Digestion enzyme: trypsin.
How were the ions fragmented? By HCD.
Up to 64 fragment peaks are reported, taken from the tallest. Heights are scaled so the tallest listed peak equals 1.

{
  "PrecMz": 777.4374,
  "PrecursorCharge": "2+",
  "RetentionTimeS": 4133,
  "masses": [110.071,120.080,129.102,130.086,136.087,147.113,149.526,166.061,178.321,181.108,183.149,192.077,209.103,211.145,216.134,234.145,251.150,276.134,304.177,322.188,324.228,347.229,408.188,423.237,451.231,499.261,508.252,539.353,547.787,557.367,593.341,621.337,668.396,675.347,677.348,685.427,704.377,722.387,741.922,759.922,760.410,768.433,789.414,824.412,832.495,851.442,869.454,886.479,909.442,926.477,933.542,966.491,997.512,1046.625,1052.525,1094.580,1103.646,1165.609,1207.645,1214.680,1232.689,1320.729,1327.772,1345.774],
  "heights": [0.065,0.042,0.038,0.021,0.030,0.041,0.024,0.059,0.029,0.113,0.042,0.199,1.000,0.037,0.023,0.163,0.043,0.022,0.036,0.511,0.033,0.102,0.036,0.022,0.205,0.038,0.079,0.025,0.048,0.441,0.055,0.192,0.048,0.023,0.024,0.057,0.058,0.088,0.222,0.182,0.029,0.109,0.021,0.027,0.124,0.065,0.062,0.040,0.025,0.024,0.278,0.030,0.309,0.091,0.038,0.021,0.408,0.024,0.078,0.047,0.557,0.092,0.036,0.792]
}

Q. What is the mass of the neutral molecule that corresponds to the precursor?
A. 1552.860 Da, the result of (m/z minus 1.00728) times 2.

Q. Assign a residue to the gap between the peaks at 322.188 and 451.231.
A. The observed gap, 129.043, agrees with the residue mass of glutamate (E), 129.043.

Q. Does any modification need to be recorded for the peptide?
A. Modifications to report: none.

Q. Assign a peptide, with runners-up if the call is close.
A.
  AHLEGLTFQPLLSK (almost certain, 99%)

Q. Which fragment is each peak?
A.
209.103  b2
1345.774  y12
1232.689  y11
322.188  b3
557.367  y5
1103.646  y10
997.512  b9
933.542  y8
741.922  y13 2+
451.231  b4
621.337  b6
234.145  y2
832.495  y7
181.108  a2
768.433  prec-H2O 2+
347.229  y3
1320.729  b12
1046.625  y9
722.387  b7
508.252  b5
1207.645  b11
110.071  Imm-H
851.442  b8-H2O
869.454  b8
685.427  y6
593.341  a6
547.787  b10 2+
668.396  y6-NH3
1214.680  y11-H2O
251.150  internal HL
183.149  internal PL-CO
120.080  Imm-F
147.113  y1
129.102  y1-H2O
499.261  b9 2+
211.145  internal PL
304.177  b3-H2O
1327.772  y12-H2O
324.228  internal PLL
539.353  y5-H2O
216.134  y2-H2O
423.237  a4
276.134  internal FQ
130.086  y1-NH3

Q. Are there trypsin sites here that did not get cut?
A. Zero.

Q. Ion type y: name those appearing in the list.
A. y1, y2, y3, y5, y6, y7, y8, y9, y10, y11, y12 and y13.

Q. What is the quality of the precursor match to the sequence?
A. Expected m/z 777.4379; deviation -0.7 ppm.

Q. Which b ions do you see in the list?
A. b2, b3, b4, b5, b6, b7, b8, b9, b10, b11 and b12.